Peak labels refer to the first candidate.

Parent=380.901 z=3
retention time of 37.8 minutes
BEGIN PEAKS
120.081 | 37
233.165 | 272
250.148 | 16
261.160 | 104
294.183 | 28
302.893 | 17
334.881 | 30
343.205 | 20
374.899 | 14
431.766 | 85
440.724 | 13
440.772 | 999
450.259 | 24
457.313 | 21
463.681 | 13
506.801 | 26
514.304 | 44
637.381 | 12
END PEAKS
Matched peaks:
| m/z | ion |
|---|---|
| 250.148 | y5^2+ |
| 440.772 | y8^2+ |
| 294.183 | y8^3+ |
| 343.205 | y9^3+ |
| 261.160 | b2 |
| 514.304 | b4 |
| 431.766 | y8-18^2+ |
| 233.165 | a2 |
| 374.899 | prec-18^3+ |
| 637.381 | PRKPSA internal |
| 120.081 | imm F |
Peptide call: LFPRKPSAPK (85%)
Formula: C54H89N15O12; Theoretical neutral mass: 1139.6815 Da; Share of listed intensity explained: 92%; Bonds covered: 4 of 9; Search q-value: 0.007; From protein: Large ribosomal subunit protein eL13 (RPL13, P26373); Position in protein: 126-135; Neutral mass: 1139.681 Da

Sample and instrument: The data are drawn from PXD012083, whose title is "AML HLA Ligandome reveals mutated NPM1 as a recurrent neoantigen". organism=Homo sapiens. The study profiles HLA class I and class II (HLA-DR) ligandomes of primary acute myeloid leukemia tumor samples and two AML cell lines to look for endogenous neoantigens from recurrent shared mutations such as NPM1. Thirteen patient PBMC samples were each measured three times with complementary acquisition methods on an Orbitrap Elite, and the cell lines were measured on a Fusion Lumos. Experimental condition: material: peripheral blood mononuclear cells; clinical group: acute myeloid leukemia; extract: HLA-bound peptides (immunoprecipitation). No protease was used to prepare these peptides. Method used for fragmentation: CID.